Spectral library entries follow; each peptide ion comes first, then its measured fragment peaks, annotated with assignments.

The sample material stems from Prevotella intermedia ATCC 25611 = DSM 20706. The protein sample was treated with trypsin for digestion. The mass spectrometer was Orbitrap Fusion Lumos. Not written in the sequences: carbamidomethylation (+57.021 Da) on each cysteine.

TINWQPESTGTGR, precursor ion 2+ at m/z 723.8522
101.07 <5%> <immonium Q>
110.07 <10%>
120.08 <3%>
129.10 <12%>
130.09 <3%>
136.08 <7%>
147.11 <6%>
159.09 <3%> <immonium W>
166.06 <2%>
175.12 <4%> <y1>
178.24 <2%>
187.14 <21%> <a2>
200.14 <2%> <internal IN-CO>
215.14 <13%> <b2>
221.10 <6%>
228.13 <3%> <internal IN>
234.14 <2%>
239.11 <2%>
249.10 <11%>
250.08 <3%>
267.11 <13%>
273.13 <12%> <internal NW-CO>
283.12 <2%>
284.10 <2%>
284.12 <2%>
294.18 <4%>
298.12 <3%>
301.13 <10%> <internal NW>
314.15 <2%>
315.15 <4%> <internal WQ>
318.16 <2%>
329.18 <20%> <b3>
348.19 <2%>
355.20 <2%>
383.19 <3%>
390.21 <2%> <y4>
402.69 <2%> <y8^2>
412.16 <3%>
429.19 <4%> <internal NWQ>
462.27 <2%>
487.27 <3%> <a4>
491.26 <2%> <y5>
515.26 <5%> <b4>
557.31 <2%>
565.33 <4%>
578.29 <8%> <y6>
626.29 <3%> <b5-NH3>
707.33 <3%> <y7>
714.38 <2%>
786.37 <3%> <y8-H2O>
787.36 <3%> <y8-NH3>
804.38 <100%> <y8>
914.43 <3%> <y9-H2O>
915.41 <7%> <y9-NH3>
932.44 <16%> <y9>
991.56 <2%>
992.56 <6%>
993.57 <9%>
1118.52 <10%> <y10>
1130.62 <2%>
1163.57 <7%>
1181.58 <8%>
1215.54 <2%>
1232.56 <10%> <y11>
Estimated confidence: 99%